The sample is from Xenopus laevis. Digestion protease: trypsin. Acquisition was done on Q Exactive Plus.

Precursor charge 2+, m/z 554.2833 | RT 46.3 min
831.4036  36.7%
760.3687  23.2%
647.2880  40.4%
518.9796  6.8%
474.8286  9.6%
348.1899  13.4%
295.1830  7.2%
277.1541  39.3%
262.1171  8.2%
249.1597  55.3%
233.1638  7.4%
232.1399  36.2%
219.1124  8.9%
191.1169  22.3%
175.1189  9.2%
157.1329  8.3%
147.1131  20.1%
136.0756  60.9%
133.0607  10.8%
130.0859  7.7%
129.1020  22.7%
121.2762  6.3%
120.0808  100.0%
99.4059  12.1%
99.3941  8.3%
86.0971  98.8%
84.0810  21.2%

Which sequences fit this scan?
* LYALGGWDGR | 0.99

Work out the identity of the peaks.
86.0971 imm. L/I; 136.0756 imm. Y; 175.1189 y1; 232.1399 y2; 249.1597 a2; 277.1541 b2; 348.1899 b3; 647.2880 y6; 760.3687 y7; 831.4036 y8

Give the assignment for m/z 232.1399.
The peak at m/z 232.1399 comes from y2, that is, the last 2 residues (GR), charge 1+.

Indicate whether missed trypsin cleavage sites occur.
Missed sites: 0.

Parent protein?
Actin-binding protein IPP isoform X1 (LOC108711687, A0A8J0US88), residues 387 to 396; number of other genes with the same peptide: 1.

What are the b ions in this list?
b2 and b3.